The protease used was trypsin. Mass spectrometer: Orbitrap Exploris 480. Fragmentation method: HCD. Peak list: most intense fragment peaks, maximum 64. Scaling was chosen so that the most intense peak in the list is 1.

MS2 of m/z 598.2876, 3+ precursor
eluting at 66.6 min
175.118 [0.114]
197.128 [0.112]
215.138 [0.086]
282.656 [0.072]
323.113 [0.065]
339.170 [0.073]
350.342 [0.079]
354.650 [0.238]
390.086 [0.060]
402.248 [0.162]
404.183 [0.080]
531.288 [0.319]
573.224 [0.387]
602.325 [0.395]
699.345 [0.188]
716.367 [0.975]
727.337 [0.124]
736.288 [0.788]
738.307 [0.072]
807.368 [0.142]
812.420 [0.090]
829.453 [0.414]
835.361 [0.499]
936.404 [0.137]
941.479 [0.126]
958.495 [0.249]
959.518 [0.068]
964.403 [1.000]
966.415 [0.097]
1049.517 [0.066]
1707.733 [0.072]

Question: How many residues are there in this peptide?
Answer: 15 amino acid residues.

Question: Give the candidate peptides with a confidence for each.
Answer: {"ADRDDYVEINAENLR": "confident, 99%"}

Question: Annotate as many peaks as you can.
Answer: 175.118: y1+ | 402.248: y3+ | 531.288: y4+ | 573.224: b5+ | 602.325: y5+ | 699.345: y6-NH3+ | 716.367: y6+ | 736.288: b6+ | 807.368: a7+ | 812.420: y7-NH3+ | 829.453: y7+ | 835.361: b7+ | 936.404: a8+ | 941.479: y8-NH3+ | 958.495: y8+ | 964.403: b8+